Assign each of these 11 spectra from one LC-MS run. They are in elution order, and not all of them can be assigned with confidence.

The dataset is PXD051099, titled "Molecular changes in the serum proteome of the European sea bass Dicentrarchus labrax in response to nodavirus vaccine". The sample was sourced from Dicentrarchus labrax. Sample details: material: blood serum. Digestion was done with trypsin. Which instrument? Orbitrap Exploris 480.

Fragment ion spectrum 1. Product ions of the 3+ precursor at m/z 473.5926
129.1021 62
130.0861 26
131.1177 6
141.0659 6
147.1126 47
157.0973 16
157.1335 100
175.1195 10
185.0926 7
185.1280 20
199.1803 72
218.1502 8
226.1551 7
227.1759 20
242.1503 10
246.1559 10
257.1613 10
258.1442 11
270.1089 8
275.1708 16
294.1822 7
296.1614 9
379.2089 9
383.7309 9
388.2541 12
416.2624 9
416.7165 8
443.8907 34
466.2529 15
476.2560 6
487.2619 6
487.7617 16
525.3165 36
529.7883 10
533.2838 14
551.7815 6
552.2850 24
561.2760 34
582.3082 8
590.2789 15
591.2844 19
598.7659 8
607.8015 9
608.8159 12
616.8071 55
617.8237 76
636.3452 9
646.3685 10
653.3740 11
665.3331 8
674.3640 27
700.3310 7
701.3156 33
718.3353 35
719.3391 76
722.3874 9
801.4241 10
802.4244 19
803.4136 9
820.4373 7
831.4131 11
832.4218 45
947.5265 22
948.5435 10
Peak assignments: y1 +K = 147.1126, y2 +F = 294.1822, y6 = 722.3874, y8 +PK = 947.5265, y10^2 +SE = 582.3082, y11^2 +A = 617.8237, y12^2 +I = 674.3640, b2 +AI = 185.1280, y1-H2O = 129.1021, y1-NH3 = 130.0861, y9-H2O^2 = 529.7883, y11-H2O^2 = 608.8159, a2 = 157.1335
Potential peptides:
1) AIASEPKDKNAFK: 99%
Precursor neutral mass: 1417.756 Da; Residues the ladder does not order: S4-E5, P6-K7, D8-A11

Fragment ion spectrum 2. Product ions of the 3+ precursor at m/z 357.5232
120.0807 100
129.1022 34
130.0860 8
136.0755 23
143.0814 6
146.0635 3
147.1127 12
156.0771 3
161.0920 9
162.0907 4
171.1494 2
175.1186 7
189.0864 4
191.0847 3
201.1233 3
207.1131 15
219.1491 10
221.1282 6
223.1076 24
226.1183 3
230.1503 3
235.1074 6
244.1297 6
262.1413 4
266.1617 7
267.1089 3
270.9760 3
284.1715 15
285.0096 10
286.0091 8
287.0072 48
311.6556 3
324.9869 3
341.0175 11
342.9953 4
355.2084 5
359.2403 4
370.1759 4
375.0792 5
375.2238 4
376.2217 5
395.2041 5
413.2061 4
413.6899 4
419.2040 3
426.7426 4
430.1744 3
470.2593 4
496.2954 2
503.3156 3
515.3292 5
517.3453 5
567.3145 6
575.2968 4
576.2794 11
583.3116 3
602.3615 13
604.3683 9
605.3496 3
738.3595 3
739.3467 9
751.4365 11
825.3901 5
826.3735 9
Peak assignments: y1 +K = 147.1127, y2 +D = 262.1413, y3 +L = 375.2238, y4 +K = 503.3156, y5 +T = 604.3683, y6 +F = 751.4365, y6^2 = 376.2217, y7^2 +T = 426.7426, y8^2 +S = 470.2593, y1-H2O = 129.1022, y1-NH3 = 130.0860, y2-H2O = 244.1297, a2 = 191.0847, Imm-F = 120.0807
Potential peptides:
1) MSTFTKLDK: 99%
Precursor neutral mass: 1069.548 Da; Residues the ladder does not order: none

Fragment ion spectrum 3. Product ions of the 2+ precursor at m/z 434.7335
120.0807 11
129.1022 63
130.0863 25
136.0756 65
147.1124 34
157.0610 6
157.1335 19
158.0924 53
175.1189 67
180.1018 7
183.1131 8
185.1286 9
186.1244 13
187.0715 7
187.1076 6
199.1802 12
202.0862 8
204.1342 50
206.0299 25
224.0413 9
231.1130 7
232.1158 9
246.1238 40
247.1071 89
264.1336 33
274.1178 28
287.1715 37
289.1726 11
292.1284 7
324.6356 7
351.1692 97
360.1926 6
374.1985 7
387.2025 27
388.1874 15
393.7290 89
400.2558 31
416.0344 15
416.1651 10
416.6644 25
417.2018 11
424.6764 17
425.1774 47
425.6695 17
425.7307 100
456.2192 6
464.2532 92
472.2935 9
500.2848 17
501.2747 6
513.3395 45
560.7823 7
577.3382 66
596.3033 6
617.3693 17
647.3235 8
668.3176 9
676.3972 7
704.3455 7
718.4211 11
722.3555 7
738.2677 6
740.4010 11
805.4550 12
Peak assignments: y1 +K = 147.1124, y2 +G = 204.1342, y3 +M(ox) = 351.1692, y4 +I = 464.2532, y5 +L = 577.3382, y5^2 = 289.1726, y6 +Y = 740.4010, b2 +QY = 292.1284, b6 = 722.3555, y1-H2O = 129.1022, y1-NH3 = 130.0863, y2-H2O = 186.1244, y2-NH3 = 187.1076, y3-CH4SO = 287.1715, y4-CH4SO = 400.2558, y5-CH4SO = 513.3395, b2-H2O = 274.1178, b3-H2O = 387.2025, b3-NH3 = 388.1874, b4-H2O = 500.2848, b4-NH3 = 501.2747, b5-H2O = 647.3235, b6-H2O = 704.3455, a2 = 264.1336, precursor-H2O^2 = 425.7307, Imm-Y = 136.0756
Potential peptides:
1) QYLIM(ox)GK: 99%
Organism: Dicentrarchus labrax; Precursor neutral mass: 867.452 Da; Residues the ladder does not order: none

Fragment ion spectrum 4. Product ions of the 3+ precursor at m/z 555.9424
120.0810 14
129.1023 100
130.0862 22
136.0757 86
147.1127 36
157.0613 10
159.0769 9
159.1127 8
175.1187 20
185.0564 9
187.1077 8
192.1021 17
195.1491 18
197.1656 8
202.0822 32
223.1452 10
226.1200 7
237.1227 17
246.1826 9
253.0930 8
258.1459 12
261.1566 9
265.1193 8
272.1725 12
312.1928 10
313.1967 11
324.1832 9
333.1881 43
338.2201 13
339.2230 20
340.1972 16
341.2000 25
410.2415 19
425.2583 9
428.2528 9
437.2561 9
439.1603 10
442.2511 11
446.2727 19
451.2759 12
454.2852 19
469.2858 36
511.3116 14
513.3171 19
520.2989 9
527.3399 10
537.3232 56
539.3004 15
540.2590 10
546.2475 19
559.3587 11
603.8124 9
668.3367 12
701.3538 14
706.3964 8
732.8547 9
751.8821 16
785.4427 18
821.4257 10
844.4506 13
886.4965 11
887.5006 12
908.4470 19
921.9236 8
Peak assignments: y1 +K = 147.1127, y2 +N = 261.1566, y12^2 = 701.3538, y13^2 +T = 751.8821, b2 +YT = 265.1193, y1-H2O = 129.1023, y1-NH3 = 130.0862, a2 = 237.1227, Imm-F = 120.0810, Imm-Y = 136.0757
Potential peptides:
1) YTGDSFYKDSLKNK: 90%
Organism: Dicentrarchus labrax; Precursor neutral mass: 1664.805 Da; Residues the ladder does not order: G3-K12

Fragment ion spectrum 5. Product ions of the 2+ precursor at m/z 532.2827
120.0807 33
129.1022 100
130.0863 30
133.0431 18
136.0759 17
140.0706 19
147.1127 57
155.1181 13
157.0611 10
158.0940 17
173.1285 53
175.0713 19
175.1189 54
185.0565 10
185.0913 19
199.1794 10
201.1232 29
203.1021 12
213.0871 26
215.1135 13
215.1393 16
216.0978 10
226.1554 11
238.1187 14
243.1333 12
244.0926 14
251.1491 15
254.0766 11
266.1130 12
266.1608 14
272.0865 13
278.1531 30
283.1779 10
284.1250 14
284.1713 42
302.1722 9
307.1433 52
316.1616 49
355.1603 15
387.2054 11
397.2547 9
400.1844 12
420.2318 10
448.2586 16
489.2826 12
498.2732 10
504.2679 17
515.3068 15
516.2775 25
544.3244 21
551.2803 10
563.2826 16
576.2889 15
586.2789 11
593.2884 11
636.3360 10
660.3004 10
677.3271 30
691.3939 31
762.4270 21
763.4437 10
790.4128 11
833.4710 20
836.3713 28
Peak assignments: y1 +K = 147.1127, y2 +H = 284.1713, y3 +I = 397.2547, y4 +F = 544.3244, y5 +F = 691.3939, y6 +A = 762.4270, y7 +A = 833.4710, y1-H2O = 129.1022, y1-NH3 = 130.0863, y2-H2O = 266.1608, b2-H2O = 213.0871, b3-H2O = 284.1250, b4-H2O = 355.1603, a2 = 203.1021, Imm-F = 120.0807
Potential peptides:
1) ETAAFFIHK: 99%
Organism: Dicentrarchus labrax; Precursor neutral mass: 1062.551 Da; Residues the ladder does not order: E1-T2

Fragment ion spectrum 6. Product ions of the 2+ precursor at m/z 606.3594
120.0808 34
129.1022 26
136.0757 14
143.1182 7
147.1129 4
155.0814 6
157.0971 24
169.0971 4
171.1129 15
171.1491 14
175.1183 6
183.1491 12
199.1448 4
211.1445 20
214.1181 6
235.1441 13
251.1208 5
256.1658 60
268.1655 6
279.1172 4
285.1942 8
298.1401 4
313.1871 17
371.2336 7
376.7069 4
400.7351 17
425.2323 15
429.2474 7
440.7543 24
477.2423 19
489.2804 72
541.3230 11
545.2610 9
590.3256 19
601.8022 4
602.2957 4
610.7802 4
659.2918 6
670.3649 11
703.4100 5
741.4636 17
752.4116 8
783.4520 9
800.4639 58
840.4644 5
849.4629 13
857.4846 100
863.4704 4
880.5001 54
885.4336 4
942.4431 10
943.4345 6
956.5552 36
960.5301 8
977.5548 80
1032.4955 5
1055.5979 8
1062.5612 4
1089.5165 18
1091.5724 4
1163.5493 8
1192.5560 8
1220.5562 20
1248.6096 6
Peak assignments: y1 +R = 175.1183, y4 +SQS = 477.2423, y5 +L = 590.3256, y6 +I = 703.4100, y7 +P = 800.4639, y7^2 = 400.7351, y8 +G = 857.4846, y8^2 = 429.2474, y9 +V = 956.5552, b2 +GV = 157.0971, b3 +V = 256.1658, y8-NH3 = 840.4644, a2 = 129.1022, int(GPI) = 268.1655
Potential peptides:
1) GVVVGPILSQSR: 99%
Precursor neutral mass: 1210.704 Da; Residues the ladder does not order: G1-V2, S9-S11

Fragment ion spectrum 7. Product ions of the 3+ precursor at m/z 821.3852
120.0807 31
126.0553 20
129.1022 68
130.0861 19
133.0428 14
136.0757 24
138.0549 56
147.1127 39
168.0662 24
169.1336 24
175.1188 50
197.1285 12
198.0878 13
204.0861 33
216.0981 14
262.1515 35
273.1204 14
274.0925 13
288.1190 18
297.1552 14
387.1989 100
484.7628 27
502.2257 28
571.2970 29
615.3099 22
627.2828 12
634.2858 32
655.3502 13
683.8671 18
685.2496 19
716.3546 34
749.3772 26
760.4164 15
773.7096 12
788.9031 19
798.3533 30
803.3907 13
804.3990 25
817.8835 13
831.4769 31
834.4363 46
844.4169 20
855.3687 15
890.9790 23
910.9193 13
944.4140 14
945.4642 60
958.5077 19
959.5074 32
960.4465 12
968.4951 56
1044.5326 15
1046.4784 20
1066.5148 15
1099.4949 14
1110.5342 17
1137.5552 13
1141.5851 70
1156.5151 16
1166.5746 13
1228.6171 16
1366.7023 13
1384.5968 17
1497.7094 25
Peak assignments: y1 +R = 175.1188, y3 +PD = 387.1989, y4 +D = 502.2257, y5 +L = 615.3099, y6 +T = 716.3546, y7 +Q = 844.4169, y8 +T = 945.4642, y9 +V = 1044.5326, y10 +P = 1141.5851, y10^2 = 571.2970, y11 +S = 1228.6171, b3 +AGS = 216.0981, y2-NH3 = 273.1204, b3-H2O = 198.0878, b4-H2O = 297.1552, b10-H2O = 944.4140, int(EAS) = 288.1190, Imm-C(cam) = 133.0428
Potential peptides:
1) AGSVSC(cam)EASLSGQSPVTQTLDPDR: 90%
Precursor neutral mass: 2461.134 Da; Residues the ladder does not order: A1-S3, V4-Q13, P22-D23

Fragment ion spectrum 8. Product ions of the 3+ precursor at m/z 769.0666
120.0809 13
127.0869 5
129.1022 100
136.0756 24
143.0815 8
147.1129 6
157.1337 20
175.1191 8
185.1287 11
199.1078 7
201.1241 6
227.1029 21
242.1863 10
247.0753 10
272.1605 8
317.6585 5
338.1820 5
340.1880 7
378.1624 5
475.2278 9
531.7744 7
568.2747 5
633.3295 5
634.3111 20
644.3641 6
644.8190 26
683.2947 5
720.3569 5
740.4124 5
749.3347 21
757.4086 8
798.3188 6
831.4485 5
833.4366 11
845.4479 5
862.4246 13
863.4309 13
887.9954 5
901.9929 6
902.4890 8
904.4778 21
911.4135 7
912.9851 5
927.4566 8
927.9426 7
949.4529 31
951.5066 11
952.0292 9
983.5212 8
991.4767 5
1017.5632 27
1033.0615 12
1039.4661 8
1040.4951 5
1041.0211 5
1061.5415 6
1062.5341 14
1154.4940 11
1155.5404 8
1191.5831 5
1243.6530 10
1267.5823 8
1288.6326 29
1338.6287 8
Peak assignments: y1 +R = 175.1191, y5 = 634.3111, y5^2 = 317.6585, y6 +D = 749.3347, y7 +L = 862.4246, y8 +S = 949.4529, y8^2 = 475.2278, y9 +I = 1062.5341, y9^2 = 531.7744, y10 +E = 1191.5831, y11 +P = 1288.6326, y11^2 = 644.8190, b2 +AL = 185.1287, b3 +S = 272.1605, b7 = 757.4086, b8 +F = 904.4778, b9 +I = 1017.5632, b11 +PE = 1243.6530, a2 = 157.1337, int(PE-CO) = 199.1078, int(LS) = 201.1241, int(PE) = 227.1029, int(IPE) = 340.1880, Imm-F = 120.0809, y7 13C = 863.4309
Potential peptides:
1) ALSLDKEFIPEISLDGNKC(cam)R: 99%
Organism: Dicentrarchus labrax; Precursor neutral mass: 2304.178 Da; Residues the ladder does not order: A1-L2, L4-E7, G16-C19

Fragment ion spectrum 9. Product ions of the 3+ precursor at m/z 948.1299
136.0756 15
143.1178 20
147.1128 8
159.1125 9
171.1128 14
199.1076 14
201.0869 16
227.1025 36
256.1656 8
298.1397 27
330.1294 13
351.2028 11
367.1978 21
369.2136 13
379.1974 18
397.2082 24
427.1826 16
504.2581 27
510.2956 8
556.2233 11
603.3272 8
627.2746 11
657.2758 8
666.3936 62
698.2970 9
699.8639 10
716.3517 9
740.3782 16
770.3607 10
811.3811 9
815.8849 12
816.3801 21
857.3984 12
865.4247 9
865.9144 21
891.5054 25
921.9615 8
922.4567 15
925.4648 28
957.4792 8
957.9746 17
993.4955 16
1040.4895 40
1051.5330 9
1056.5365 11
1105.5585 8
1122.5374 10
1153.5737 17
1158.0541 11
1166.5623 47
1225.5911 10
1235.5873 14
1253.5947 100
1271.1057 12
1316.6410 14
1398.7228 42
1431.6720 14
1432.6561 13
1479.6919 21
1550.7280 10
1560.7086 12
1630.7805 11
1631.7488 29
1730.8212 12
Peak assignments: y1 +K = 147.1128, y11 = 1398.7228, y11^2 = 699.8639, y19^2 = 1105.5585, b2 +GL = 171.1128, a2 = 143.1178, Imm-Y = 136.0756
Potential peptides:
1) GLEM(ox)DAVAVNEEGIPYFFKGDHLFK: 60%
Precursor neutral mass: 2841.368 Da

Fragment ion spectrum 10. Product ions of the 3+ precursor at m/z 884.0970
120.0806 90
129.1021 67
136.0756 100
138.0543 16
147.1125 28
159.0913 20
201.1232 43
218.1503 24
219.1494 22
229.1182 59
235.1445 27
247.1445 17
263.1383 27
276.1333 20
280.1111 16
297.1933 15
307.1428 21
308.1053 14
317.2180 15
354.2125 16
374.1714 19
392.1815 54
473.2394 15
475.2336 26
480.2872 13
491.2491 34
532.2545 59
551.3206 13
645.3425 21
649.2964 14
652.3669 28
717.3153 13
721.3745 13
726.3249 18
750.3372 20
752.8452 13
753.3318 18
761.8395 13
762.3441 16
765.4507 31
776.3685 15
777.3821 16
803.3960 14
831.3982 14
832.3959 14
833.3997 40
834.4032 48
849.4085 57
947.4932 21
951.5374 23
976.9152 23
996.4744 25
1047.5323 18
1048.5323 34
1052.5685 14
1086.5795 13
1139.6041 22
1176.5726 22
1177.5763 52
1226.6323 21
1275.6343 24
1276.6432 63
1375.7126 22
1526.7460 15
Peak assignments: y1 +K = 147.1125, y2 +A = 218.1503, y3 +V = 317.2180, y4 +Y = 480.2872, y5 +A = 551.3206, y6 +T = 652.3669, y7 +L = 765.4507, y8 +W = 951.5374, y9 +T = 1052.5685, y10 +S = 1139.6041, y11 +S = 1226.6323, y14 +GDQ = 1526.7460, b6 = 649.2964, b7 +T = 750.3372, b8 +V = 849.4085, b9 +F = 996.4744, y1-H2O = 129.1021, y2-NH3 = 201.1232, b8-H2O = 831.3982, b8-NH3 = 832.3959, Imm-F = 120.0806, Imm-Y = 136.0756, Imm-W = 159.0913
Potential peptides:
1) KNDGSFTVFQGDQSSTWLTAYVAK: 99%
Organism: Dicentrarchus labrax; Precursor neutral mass: 2649.269 Da; Residues the ladder does not order: K1-F6, G11-Q13
Likely co-fragmented peptide: EVYVVETLGMIGPAKC(cam) (2+, m/z 883.45): b2 = 229.1182, y2 = 307.1428, b3 = 392.1815, y4 = 475.2336, b4 = 491.2491, y5 = 532.2545, y6 = 645.3425, y8 = 833.3997, y10 = 1047.5323, y11 = 1176.5726, y12 = 1275.6343

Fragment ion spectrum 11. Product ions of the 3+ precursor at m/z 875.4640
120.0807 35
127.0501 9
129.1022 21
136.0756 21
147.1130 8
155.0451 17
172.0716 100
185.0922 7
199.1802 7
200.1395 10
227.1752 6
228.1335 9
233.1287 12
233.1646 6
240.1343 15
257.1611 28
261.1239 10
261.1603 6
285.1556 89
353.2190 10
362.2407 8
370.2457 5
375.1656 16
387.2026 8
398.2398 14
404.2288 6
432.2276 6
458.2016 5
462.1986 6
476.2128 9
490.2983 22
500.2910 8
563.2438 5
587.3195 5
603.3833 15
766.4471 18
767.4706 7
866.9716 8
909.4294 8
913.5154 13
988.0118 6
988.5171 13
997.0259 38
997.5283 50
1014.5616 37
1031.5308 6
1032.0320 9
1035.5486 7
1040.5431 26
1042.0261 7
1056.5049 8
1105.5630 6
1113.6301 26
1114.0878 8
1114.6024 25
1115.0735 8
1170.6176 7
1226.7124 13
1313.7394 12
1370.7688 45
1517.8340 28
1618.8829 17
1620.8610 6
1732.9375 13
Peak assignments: y1 +K = 147.1130, y3 +SK = 362.2407, y5 +GA = 490.2983, y6 +L = 603.3833, y7 +Y = 766.4471, y8 +F = 913.5154, y9 +T = 1014.5616, y10 +V = 1113.6301, y11 +L = 1226.7124, y12 +S = 1313.7394, y13 +G = 1370.7688, y14 +F = 1517.8340, y15 +T = 1618.8829, y16 +N = 1732.9375, y16^2 = 866.9716, y18^2 +PY = 997.0259, y19^2 +S = 1040.5431, y21^2 +LF = 1170.6176, b2 +GN = 172.0716, b3 +I = 285.1556, b4 +L = 398.2398, y1-H2O = 129.1022, y9-NH3 = 997.5283, y18-H2O^2 = 988.0118, y18-NH3^2 = 988.5171, y19-H2O^2 = 1031.5308, y19-NH3^2 = 1032.0320, y20-NH3^2 = 1105.5630, b2-NH3 = 155.0451, a3 = 257.1611, a4 = 370.2457, int(SP) = 185.0922, int(IL-CO) = 199.1802, int(NI-CO) = 200.1395, int(IL) = 227.1752, int(NI) = 228.1335, int(PY-CO) = 233.1287, int(LF-CO) = 233.1646, int(PY) = 261.1239, int(LF) = 261.1603, int(PYN) = 375.1656, int(SPYN) = 462.1986, int(PYNT) = 476.2128, Imm-F = 120.0807, Imm-Y = 136.0756
Potential peptides:
1) GNILFSPYNTFGSLVTFYLGASKK: 99%
Organism: Dicentrarchus labrax; Precursor neutral mass: 2623.370 Da; Residues the ladder does not order: G1-N2, P7-Y8, G20-A21, S22-K23